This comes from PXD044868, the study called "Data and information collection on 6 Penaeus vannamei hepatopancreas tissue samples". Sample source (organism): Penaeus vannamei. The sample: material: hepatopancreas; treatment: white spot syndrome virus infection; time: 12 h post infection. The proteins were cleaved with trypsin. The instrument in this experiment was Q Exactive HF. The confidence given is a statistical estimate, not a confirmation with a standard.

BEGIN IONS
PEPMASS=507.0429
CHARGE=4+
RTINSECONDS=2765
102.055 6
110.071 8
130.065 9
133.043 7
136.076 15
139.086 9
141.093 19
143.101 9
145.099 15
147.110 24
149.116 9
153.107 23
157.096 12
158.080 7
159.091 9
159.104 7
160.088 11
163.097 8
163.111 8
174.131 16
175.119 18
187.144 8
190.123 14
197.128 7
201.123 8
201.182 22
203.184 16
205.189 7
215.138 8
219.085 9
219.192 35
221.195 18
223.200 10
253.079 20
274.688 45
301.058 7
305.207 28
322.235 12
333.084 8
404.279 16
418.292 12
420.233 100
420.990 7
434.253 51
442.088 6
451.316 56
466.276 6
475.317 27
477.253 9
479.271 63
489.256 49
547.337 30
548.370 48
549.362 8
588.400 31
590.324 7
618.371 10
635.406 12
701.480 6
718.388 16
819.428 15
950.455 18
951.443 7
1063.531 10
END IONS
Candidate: (+304.21)-ELAGC(+57.02)DLLTISPK(+304.21), firm
Chemical formula: C75[13C]14H153N21[15N]2O27S; Mass error: -0.6 ppm; Share of listed intensity explained: 26%; Species: Penaeus vannamei; Observed mass: 2024.142 Da; Order taken from the database: G4-D6, L8-I10
Fragment matches: 102.06 is immonium E; 133.04 is immonium C(cam); 274.69 is y2++; 333.08 is int GC(+57.02)D; 434.25 is b1; 451.32 is y1; 547.34 is b2; 548.37 is y2; 618.37 is b3; 635.41 is y3; 950.46 is b6; 1063.53 is b7